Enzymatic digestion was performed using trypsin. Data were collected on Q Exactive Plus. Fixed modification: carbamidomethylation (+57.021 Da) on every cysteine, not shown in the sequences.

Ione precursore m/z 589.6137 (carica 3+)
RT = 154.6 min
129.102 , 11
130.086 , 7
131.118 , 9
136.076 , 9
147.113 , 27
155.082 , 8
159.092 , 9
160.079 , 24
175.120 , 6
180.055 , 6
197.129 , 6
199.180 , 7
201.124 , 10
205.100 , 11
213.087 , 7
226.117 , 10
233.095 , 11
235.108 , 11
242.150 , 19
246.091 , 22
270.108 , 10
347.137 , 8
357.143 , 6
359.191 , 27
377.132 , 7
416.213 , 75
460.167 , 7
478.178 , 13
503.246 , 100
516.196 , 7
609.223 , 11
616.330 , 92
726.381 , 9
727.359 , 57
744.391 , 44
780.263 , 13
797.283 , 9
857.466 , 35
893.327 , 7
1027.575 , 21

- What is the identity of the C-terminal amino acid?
  K = lysine.

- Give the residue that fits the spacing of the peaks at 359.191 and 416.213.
  Spacing 57.022 -> glycine (G), residue mass 57.021.

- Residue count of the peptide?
  Peptide length = 16 residues.

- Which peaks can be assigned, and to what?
  147.113 y1; 359.191 y3; 416.213 y4; 503.246 y5; 616.330 y6; 744.391 y7; 857.466 y8; 1027.575 y10; 233.095 b2; 478.178 b4; 609.223 b5; 797.283 b7; 129.102 y1-18; 130.086 y1-17; 726.381 y7-18; 727.359 y7-17; 460.167 b4-18; 205.100 a2; 155.082 internal GP; 201.124 internal LS; 213.087 internal PD; 242.150 internal LQ; 246.091 internal MN; 270.108 internal GPD; 347.137 internal TMN; 357.143 internal SGPD; 377.132 internal MNM

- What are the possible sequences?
  MTMNMMGLLQLSGPDK - very high

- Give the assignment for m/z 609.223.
  The ion b5 gives the peak at m/z 609.223; it corresponds to the first 5 residues (MTMNM), charge 1+.

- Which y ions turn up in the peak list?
  y1, y3, y4, y5, y6, y7, y8 and y10.

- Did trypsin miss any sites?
  Count: 0.